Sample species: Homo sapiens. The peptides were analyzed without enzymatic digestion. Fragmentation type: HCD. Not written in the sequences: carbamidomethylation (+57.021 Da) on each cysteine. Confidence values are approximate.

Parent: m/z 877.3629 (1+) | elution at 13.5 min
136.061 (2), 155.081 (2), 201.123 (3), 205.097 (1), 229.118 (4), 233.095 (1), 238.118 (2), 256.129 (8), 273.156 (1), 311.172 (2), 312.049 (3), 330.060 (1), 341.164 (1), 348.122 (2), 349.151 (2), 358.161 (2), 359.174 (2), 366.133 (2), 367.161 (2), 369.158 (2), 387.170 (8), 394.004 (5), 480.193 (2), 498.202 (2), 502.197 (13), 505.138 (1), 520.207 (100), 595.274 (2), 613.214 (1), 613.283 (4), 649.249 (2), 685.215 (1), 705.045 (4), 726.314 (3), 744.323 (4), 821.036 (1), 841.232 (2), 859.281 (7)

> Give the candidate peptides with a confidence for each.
{"DLEPGTMD": "almost certain, 99%"}

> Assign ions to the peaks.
{"155.081": "internal PG", "201.123": "a2", "205.097": "internal TM-CO", "229.118": "b2", "233.095": "internal TM", "238.118": "internal PGT-H2O", "256.129": "internal PGT", "348.122": "y3-H2O", "358.161": "b3", "366.133": "y3", "387.170": "internal PGTM", "502.197": "y5-H2O", "520.207": "y5", "595.274": "b6-H2O", "613.283": "b6", "649.249": "y6", "726.314": "b7-H2O", "744.323": "b7"}

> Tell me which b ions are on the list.
b2, b3, b6 and b7.